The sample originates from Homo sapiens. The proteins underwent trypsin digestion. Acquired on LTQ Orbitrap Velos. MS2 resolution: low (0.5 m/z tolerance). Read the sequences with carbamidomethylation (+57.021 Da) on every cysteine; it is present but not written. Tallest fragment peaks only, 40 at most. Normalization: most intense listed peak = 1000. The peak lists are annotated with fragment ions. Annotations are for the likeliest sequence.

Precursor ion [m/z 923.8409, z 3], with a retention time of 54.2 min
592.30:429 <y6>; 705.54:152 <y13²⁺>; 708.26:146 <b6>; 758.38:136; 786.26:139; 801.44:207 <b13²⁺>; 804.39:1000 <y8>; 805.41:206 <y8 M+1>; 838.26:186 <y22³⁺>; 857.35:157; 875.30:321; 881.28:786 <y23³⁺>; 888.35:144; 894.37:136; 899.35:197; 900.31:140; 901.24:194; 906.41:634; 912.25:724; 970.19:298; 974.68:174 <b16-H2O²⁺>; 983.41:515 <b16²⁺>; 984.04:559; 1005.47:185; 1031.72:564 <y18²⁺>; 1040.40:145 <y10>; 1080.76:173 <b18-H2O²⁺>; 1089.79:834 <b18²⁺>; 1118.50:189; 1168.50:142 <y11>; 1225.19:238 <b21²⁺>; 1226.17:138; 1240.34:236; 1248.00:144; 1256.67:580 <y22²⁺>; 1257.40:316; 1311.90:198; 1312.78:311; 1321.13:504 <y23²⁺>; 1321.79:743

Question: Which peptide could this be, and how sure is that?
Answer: KESYSIYVYKVLKQVHPDTGISSK, probability 99%

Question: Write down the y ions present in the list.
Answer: y6, y8, y10, y11, y13, y18, y22 and y23.

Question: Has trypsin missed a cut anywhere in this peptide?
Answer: 3 in total, after K1, K10 and K13.

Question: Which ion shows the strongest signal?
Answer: Peak at m/z 804.39, assigned y8: the last 8 residues (PDTGISSK), charge 1+.

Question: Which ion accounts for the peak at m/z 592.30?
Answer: The identity of the m/z 592.30 peak is y6: the last 6 residues (TGISSK), charge 1+.